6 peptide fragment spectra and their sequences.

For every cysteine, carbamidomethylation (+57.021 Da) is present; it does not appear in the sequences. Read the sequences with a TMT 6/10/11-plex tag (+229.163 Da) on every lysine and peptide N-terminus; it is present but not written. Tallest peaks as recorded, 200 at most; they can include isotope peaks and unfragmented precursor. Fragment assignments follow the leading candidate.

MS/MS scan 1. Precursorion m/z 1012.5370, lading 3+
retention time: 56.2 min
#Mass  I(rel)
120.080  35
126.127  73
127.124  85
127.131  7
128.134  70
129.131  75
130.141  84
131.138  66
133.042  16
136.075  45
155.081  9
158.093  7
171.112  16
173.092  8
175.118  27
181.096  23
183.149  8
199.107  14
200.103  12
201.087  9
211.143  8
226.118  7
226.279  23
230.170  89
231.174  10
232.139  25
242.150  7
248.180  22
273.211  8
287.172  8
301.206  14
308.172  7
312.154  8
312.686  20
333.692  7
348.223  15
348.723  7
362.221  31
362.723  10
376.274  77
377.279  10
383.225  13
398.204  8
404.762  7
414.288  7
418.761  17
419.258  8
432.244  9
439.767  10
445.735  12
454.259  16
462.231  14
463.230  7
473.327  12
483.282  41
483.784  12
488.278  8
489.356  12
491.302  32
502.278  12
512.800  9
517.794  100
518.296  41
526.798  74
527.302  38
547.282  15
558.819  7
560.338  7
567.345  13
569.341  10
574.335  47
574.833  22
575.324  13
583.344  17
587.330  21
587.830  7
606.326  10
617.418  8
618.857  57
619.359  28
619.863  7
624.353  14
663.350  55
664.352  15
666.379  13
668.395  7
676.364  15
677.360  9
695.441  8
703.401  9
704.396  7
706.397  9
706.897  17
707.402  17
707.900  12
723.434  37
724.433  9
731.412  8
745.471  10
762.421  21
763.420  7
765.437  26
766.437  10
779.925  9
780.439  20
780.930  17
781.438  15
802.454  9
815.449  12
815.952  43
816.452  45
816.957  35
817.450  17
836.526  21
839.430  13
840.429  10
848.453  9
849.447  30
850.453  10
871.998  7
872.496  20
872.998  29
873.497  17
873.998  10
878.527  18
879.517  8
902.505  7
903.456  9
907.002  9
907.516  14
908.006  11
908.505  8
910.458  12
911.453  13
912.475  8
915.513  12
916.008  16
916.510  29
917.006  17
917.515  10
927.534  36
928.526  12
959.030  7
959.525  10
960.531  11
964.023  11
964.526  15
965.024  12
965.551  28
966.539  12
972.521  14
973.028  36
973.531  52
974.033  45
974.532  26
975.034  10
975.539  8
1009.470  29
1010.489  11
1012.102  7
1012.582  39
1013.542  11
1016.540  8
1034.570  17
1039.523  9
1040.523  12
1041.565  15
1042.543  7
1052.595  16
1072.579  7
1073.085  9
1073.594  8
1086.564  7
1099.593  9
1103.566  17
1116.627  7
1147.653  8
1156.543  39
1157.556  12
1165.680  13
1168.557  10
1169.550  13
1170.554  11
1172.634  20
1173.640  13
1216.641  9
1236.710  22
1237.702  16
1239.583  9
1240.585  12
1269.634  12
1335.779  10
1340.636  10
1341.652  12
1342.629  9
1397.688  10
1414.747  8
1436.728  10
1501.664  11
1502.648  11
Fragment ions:
- 376.274: y1 +K
- 491.302: y2 +D
- 606.326: y3 +D
- 663.350: y4 +G
- 762.421: y5 +V
- 849.447: y6 +S
- 1009.470: y7 +C
- 1156.543: y8 +F
- 1269.634: y9 +L
- 1397.688: y11 +GA
- 454.259: b2 +SH
- 567.345: b3 +L
- 312.686: b4 2+ +G
- 723.434: b5 +V
- 362.221: b5 2+
- 836.526: b6 +I
- 418.761: b6 2+
- 965.551: b7 +E
- 483.282: b7 2+
- 1052.595: b8 +S
- 526.798: b8 2+
- 1165.680: b9 +I
- 583.344: b9 2+
- 1236.710: b10 +A
- 618.857: b10 2+
- 1335.779: b11 +V
- 668.395: b11 2+
- 848.453: b15 2+
- 1034.570: b8-H2O
- 517.794: b8-H2O 2+
- 1147.653: b9-H2O
- 574.335: b9-H2O 2+
- 695.441: a5
- 171.112: internal-LG
- 242.150: internal-GAL
- 308.172: internal-HLG
- 120.080: immonium F
- 133.042: immonium C(cam)
- 230.170: cleaved tag
- 126.127: reporter
- 127.124: reporter
- 127.131: reporter
- 128.134: reporter
- 129.131: reporter
- 130.141: reporter
- 131.138: reporter
- 231.174: cleaved tag isotope
- 362.723: b5 2+ isotope
- 377.279: y1 isotope
- 483.784: b7 2+ isotope
- 518.296: b8-H2O 2+ isotope
- 527.302: b8 2+ isotope
- 574.833: b9-H2O 2+ isotope
- 619.359: b10 2+ isotope
- 619.863: b10 2+ 2nd isotope
- 664.352: y4 isotope
- 724.433: b5 isotope
- 763.420: y5 isotope
- 850.453: y6 isotope
- 1157.556: y8 isotope
Putative IDs:
* SHLGVIESIAVSSEGALFCSVGDDK, probability 0.90

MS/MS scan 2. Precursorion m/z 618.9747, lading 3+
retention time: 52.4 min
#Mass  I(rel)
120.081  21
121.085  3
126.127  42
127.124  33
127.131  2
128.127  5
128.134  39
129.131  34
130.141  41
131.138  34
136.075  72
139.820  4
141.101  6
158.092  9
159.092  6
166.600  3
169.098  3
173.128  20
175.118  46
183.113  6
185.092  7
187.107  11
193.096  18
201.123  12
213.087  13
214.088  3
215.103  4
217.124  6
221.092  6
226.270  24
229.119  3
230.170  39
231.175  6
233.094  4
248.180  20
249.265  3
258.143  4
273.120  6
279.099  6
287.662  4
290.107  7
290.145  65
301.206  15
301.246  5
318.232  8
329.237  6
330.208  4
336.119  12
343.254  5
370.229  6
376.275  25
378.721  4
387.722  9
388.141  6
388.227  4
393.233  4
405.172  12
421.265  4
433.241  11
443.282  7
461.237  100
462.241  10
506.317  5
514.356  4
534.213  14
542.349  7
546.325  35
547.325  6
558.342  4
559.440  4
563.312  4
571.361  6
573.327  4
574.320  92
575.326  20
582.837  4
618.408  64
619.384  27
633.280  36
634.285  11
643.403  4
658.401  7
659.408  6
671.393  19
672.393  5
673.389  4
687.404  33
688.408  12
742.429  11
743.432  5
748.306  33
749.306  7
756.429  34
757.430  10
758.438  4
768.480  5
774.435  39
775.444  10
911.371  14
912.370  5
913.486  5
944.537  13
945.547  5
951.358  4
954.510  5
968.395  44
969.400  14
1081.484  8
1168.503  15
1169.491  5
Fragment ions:
- 175.118: y1 +R
- 290.145: y2 +D
- 405.172: y3 +N(+0.98)
- 534.213: y4 +E
- 633.280: y5 +V
- 748.306: y6 +D
- 911.371: y7 +Y
- 968.395: y8 +G
- 1081.484: y9 +L
- 1168.503: y10 +S
- 301.206: b1 +A
- 461.237: b2 +C
- 574.320: b3 +L
- 687.404: b4 +I
- 774.435: b5 +S
- 944.537: b7 +LG
- 158.092: y1-NH3
- 273.120: y2-NH3
- 388.141: y3-NH3
- 951.358: y8-NH3
- 756.429: b5-H2O
- 433.241: a2
- 546.325: a3
- 659.408: a4
- 173.128: internal-IS-CO
- 183.113: internal-IS-H2O
- 187.107: internal-DV-CO
- 193.096: internal-GY-CO
- 201.123: internal-IS
- 215.103: internal-DV
- 221.092: internal-GY
- 229.119: internal-VE
- 258.143: internal-SLG
- 279.099: internal-YD
- 336.119: internal-GYD
- 136.075: immonium Y
- 230.170: cleaved tag
- 126.127: reporter
- 127.124: reporter
- 127.131: reporter
- 128.127: reporter
- 128.134: reporter
- 129.131: reporter
- 130.141: reporter
- 131.138: reporter
- 231.175: cleaved tag isotope
- 462.241: b2 isotope
- 547.325: a3 isotope
- 575.326: b3 isotope
- 634.285: y5 isotope
- 688.408: b4 isotope
- 749.306: y6 isotope
- 757.430: b5-H2O isotope
- 758.438: b5-H2O 2nd isotope
- 775.444: b5 isotope
- 912.370: y7 isotope
- 945.547: b7 isotope
- 969.400: y8 isotope
Putative IDs:
* ACLISLGYDVEN(+0.98)DR, probability 0.99

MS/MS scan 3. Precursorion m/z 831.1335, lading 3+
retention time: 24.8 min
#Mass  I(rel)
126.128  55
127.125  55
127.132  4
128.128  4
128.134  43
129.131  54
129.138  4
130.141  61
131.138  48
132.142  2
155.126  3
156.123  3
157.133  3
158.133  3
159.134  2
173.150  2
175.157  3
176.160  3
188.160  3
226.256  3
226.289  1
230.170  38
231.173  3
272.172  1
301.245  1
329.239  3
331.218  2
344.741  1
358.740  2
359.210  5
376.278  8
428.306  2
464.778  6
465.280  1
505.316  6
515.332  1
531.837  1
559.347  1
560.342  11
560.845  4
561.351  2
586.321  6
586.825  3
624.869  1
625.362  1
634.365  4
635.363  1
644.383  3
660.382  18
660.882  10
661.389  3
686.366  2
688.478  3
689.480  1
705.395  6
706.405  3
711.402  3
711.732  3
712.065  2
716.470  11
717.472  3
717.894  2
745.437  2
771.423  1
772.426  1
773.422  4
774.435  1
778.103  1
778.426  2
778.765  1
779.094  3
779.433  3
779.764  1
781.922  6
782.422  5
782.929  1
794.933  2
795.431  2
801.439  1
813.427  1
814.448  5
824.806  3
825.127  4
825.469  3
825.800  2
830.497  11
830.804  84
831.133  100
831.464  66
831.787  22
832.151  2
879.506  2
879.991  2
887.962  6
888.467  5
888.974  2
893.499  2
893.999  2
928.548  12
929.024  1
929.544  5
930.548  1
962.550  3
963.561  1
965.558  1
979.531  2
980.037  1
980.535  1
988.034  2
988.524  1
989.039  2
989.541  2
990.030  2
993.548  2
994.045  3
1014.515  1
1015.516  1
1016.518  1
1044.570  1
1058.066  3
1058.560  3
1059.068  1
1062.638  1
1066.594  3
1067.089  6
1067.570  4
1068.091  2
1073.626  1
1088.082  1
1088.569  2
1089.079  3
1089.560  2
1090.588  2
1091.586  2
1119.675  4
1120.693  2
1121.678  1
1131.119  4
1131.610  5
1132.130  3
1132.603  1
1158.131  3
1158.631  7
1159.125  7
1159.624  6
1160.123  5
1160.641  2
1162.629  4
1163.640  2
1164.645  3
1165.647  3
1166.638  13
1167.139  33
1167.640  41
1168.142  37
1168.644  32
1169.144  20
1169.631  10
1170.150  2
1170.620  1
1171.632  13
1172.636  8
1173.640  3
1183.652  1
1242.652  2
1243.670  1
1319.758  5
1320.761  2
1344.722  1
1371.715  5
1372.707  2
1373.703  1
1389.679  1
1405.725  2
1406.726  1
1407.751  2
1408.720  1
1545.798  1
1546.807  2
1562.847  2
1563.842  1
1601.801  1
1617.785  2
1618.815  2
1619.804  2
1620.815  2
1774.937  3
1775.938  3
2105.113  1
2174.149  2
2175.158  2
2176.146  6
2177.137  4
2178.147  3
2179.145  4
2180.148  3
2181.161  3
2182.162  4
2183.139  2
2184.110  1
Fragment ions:
- 376.278: y1 +K
- 505.316: y2 +E
- 634.365: y3 +E
- 705.395: y4 +A
- 1062.638: y5 +K
- 531.837: y5 2+
- 1119.675: y6 +G
- 560.342: y6 2+
- 624.869: y7 2+ +E
- 1319.758: y8 +A
- 660.382: y8 2+
- 717.894: y9 2+ +D
- 1562.847: y10 +Q
- 781.922: y10 2+
- 1774.937: y12 +PD
- 887.962: y12 2+
- 1066.594: y13 2+ +K
- 711.402: y13 3+
- 359.210: b1 +E
- 716.470: b2 +K
- 358.740: b2 2+
- 928.548: b4 +PD
- 464.778: b4 2+
- 1171.632: b6 +QD
- 586.321: b6 2+
- 1242.652: b7 +A
- 1371.715: b8 +E
- 686.366: b8 2+
- 893.499: b10 2+ +GK
- 929.024: b11 2+ +A
- 993.548: b12 2+ +E
- 1058.066: b13 2+ +E
- 1545.798: y10-NH3
- 773.422: y10-NH3 2+
- 331.218: a1
- 688.478: a2
- 824.806: p-H2O 3+
- 825.127: p-NH3 3+
- 830.804: p 3+
- 230.170: cleaved tag
- 126.128: reporter
- 127.125: reporter
- 127.132: reporter
- 128.128: reporter
- 128.134: reporter
- 129.131: reporter
- 129.138: reporter
- 130.141: reporter
- 131.138: reporter
- 132.142: reporter isotope
- 231.173: cleaved tag isotope
- 465.280: b4 2+ isotope
- 560.845: y6 2+ isotope
- 561.351: y6 2+ 2nd isotope
- 586.825: b6 2+ isotope
- 635.363: y3 isotope
- 660.882: y8 2+ isotope
- 661.389: y8 2+ 2nd isotope
- 689.480: a2 isotope
- 706.405: y4 isotope
- 711.732: y13 3+ isotope
- 712.065: y13 3+ 2nd isotope
- 717.472: b2 isotope
- 782.422: y10 2+ isotope
- 782.929: y10 2+ 2nd isotope
- 825.469: p-NH3 3+ isotope
- 825.800: p-NH3 3+ 2nd isotope
- 831.133: p 3+ isotope
- 831.464: p 3+ 2nd isotope
- 888.467: y12 2+ isotope
- 888.974: y12 2+ 2nd isotope
- 893.999: b10 2+ isotope
- 929.544: b4 isotope
- 930.548: b4 2nd isotope
- 994.045: b12 2+ isotope
- 1058.560: b13 2+ isotope
- 1059.068: b13 2+ 2nd isotope
- 1067.089: y13 2+ isotope
- 1172.636: b6 isotope
- 1173.640: b6 2nd isotope
- 1320.761: y8 isotope
- 1546.807: y10-NH3 isotope
- 1563.842: y10 isotope
- 1775.938: y12 isotope
Putative IDs:
* EKPDQDAEGKAEEK isolated at M+1, probability 0.99

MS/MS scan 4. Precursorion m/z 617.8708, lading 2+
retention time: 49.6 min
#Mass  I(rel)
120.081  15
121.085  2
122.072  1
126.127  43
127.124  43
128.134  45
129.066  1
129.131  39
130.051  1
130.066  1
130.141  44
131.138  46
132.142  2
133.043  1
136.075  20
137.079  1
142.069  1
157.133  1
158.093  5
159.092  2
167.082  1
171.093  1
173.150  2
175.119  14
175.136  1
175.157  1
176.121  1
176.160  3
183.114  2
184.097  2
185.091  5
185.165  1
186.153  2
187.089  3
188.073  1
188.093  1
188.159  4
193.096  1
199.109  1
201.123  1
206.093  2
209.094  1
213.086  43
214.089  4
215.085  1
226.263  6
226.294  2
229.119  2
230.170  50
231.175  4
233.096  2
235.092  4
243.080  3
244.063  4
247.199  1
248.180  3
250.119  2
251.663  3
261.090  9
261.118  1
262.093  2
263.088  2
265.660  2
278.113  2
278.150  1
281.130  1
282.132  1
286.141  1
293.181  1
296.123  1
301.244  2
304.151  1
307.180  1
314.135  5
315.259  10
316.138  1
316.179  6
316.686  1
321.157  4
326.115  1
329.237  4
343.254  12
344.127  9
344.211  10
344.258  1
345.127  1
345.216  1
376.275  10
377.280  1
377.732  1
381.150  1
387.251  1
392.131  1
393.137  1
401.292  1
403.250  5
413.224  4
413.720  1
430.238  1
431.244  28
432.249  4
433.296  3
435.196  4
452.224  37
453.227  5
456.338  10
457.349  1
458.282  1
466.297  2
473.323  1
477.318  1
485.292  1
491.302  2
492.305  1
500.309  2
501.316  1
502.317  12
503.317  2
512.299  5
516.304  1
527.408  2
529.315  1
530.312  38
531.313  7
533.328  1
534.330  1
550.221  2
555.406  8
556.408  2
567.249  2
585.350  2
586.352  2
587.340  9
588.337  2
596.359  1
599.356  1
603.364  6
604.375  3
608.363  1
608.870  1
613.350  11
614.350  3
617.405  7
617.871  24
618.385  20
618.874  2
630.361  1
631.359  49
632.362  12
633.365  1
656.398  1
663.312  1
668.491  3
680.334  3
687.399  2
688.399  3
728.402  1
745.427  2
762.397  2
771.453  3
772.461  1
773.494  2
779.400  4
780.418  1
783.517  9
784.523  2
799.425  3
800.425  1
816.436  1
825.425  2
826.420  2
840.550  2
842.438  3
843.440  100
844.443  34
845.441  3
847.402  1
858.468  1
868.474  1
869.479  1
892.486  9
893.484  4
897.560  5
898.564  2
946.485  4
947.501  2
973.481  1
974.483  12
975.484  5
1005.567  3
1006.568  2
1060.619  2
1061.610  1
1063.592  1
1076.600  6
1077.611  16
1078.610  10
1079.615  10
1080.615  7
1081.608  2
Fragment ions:
- 175.119: y1 +R
- 452.224: y4 +GGY
- 567.249: y5 +N(+0.98)
- 680.334: y6 +L
- 779.400: y7 +V
- 892.486: y8 +L
- 343.254: b1 +I
- 456.338: b2 +L
- 555.406: b3 +V
- 668.491: b4 +L
- 783.517: b5 +N(+0.98)
- 897.560: b7 +GG
- 1060.619: b8 +Y
- 158.093: y1-NH3
- 321.157: y2-NH3
- 435.196: y4-NH3
- 550.221: y5-NH3
- 663.312: y6-NH3
- 315.259: a1
- 527.408: a3
- 608.870: p-H2O 2+
- 617.871: p 2+
- 278.113: internal-GGY
- 286.141: internal-LN(+0.98)G
- 393.137: internal-N(+0.98)GGY
- 136.075: immonium Y
- 230.170: cleaved tag
- 126.127: reporter
- 127.124: reporter
- 128.134: reporter
- 129.131: reporter
- 130.141: reporter
- 131.138: reporter
- 132.142: reporter isotope
- 137.079: immonium Y isotope
- 176.121: y1 isotope
- 231.175: cleaved tag isotope
- 344.258: b1 isotope
- 453.227: y4 isotope
- 556.408: b3 isotope
- 784.523: b5 isotope
- 893.484: y8 isotope
- 898.564: b7 isotope
Putative IDs:
* ILVLN(+0.98)GGYR, probability 0.99

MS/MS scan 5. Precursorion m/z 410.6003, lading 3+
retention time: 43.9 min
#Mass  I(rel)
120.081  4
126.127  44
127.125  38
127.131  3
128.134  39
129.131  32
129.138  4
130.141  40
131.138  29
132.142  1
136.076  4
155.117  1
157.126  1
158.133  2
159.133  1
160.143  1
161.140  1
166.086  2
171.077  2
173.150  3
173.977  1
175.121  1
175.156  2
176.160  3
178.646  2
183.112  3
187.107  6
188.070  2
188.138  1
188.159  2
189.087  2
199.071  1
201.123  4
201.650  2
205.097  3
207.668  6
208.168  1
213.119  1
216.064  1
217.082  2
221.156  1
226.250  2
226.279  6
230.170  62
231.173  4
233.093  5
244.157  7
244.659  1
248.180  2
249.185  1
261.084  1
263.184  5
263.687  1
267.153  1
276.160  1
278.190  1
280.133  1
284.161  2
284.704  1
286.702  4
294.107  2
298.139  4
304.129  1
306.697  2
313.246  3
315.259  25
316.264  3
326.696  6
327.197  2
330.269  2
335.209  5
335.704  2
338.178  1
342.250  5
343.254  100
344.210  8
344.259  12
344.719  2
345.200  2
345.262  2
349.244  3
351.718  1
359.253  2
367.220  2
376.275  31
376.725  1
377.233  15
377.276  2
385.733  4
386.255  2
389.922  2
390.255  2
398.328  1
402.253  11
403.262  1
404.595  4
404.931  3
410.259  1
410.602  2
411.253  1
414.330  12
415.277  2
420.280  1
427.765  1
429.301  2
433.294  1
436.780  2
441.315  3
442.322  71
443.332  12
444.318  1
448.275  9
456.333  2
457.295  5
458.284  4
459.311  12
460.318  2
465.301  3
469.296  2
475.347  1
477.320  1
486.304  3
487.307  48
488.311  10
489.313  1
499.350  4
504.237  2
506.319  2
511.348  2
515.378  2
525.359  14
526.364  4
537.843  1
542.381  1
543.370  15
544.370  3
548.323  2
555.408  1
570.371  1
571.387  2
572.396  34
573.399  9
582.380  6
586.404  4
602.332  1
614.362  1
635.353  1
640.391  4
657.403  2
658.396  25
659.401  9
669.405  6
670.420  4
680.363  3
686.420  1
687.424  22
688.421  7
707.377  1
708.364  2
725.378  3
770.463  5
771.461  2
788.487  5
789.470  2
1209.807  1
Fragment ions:
- 376.275: y1 +K
- 459.311: y2 +T(-18.01)
- 572.396: y3 +L
- 286.702: y3 2+
- 687.424: y4 +D
- 343.254: b1 +L
- 442.322: b2 +V
- 543.370: b3 +T
- 658.396: b4 +D
- 221.156: y2-H2O 2+
- 278.190: y3-NH3 2+
- 335.209: y4-H2O 2+
- 335.704: y4-NH3 2+
- 770.463: y5-H2O
- 385.733: y5-H2O 2+
- 525.359: b3-H2O
- 640.391: b4-H2O
- 315.259: a1
- 414.330: a2
- 515.378: a3
- 404.595: p-H2O 3+
- 410.602: p 3+
- 183.112: internal-VT-H2O
- 189.087: internal-TD-CO
- 199.071: internal-TD-H2O
- 201.123: internal-VT
- 217.082: internal-TD
- 230.170: cleaved tag
- 126.127: reporter
- 127.125: reporter
- 127.131: reporter
- 128.134: reporter
- 129.131: reporter
- 129.138: reporter
- 130.141: reporter
- 131.138: reporter
- 132.142: reporter isotope
- 231.173: cleaved tag isotope
- 316.264: a1 isotope
- 344.259: b1 isotope
- 345.262: b1 2nd isotope
- 377.276: y1 isotope
- 404.931: p-H2O 3+ isotope
- 460.318: y2 isotope
- 526.364: b3-H2O isotope
- 544.370: b3 isotope
- 573.399: y3 isotope
- 659.401: b4 isotope
- 688.421: y4 isotope
- 771.461: y5-H2O isotope
Putative IDs:
* LVTDLT(-18.01)K, probability 0.90

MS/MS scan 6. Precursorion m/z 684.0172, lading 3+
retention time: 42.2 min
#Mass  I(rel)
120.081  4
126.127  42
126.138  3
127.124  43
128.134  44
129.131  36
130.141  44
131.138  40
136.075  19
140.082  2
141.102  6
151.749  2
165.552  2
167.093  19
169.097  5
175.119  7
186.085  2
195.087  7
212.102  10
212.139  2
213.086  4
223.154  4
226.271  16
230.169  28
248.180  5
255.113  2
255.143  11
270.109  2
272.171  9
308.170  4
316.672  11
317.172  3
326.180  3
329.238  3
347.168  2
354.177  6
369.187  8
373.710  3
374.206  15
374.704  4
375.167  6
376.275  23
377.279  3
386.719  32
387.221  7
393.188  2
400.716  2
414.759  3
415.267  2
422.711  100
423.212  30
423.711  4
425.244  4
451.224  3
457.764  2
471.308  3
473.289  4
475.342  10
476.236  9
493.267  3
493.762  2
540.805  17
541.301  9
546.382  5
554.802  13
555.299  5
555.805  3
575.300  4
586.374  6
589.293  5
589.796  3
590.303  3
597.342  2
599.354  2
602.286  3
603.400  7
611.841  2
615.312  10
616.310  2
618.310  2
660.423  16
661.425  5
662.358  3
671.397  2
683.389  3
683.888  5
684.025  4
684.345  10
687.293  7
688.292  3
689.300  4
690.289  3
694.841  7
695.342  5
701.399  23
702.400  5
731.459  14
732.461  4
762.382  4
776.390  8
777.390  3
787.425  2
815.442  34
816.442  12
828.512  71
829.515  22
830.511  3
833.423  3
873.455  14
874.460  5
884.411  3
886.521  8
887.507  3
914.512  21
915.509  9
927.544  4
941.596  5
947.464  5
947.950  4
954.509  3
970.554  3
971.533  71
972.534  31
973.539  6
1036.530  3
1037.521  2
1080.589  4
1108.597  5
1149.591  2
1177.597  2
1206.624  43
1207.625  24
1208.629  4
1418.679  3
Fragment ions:
- 175.119: y1 +R
- 272.171: y2 +P
- 662.358: y5 +YLN
- 776.390: y6 +N
- 873.455: y7 +P
- 1036.530: y8 +Y
- 1149.591: y9 +L
- 575.300: y9 2+
- 1206.624: y10 +G
- 1418.679: y12 +PN(+0.98)
- 476.236: b2 +MD
- 316.672: b3 2+ +R
- 422.711: b5 2+ +PN(+0.98)
- 451.224: b6 2+ +G
- 1177.597: b8 +LY
- 589.293: b8 2+
- 694.841: b10 2+ +PN
- 255.143: y2-NH3
- 369.187: y3-NH3
- 615.312: b3-NH3
- 884.411: b6-NH3
- 270.109: internal-PN(+0.98)G
- 374.206: internal-LYP
- 375.167: internal-YPN
- 136.075: immonium Y
- 230.169: cleaved tag
- 126.127: reporter
- 127.124: reporter
- 128.134: reporter
- 129.131: reporter
- 130.141: reporter
- 131.138: reporter
- 317.172: b3 2+ isotope
- 423.212: b5 2+ isotope
- 423.711: b5 2+ 2nd isotope
- 589.796: b8 2+ isotope
- 616.310: b3-NH3 isotope
- 695.342: b10 2+ isotope
- 777.390: y6 isotope
- 874.460: y7 isotope
- 1207.625: y10 isotope
- 1208.629: y10 2nd isotope
Putative IDs:
* MDRPN(+0.98)GLYPNYLNPR, probability 0.99

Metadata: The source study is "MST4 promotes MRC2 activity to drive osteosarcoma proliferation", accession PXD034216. Sample species: Homo sapiens. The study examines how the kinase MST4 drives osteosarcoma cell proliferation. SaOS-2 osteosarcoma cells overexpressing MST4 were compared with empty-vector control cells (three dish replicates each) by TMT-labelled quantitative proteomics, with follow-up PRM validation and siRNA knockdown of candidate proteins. Conditions of this sample: strain: SaOS-2; material: osteosarcoma cells; tmt mix: MST4 overexpression and empty vector control, three replicates each. The digest was prepared with trypsin. These are HCD spectra acquired on Orbitrap Fusion.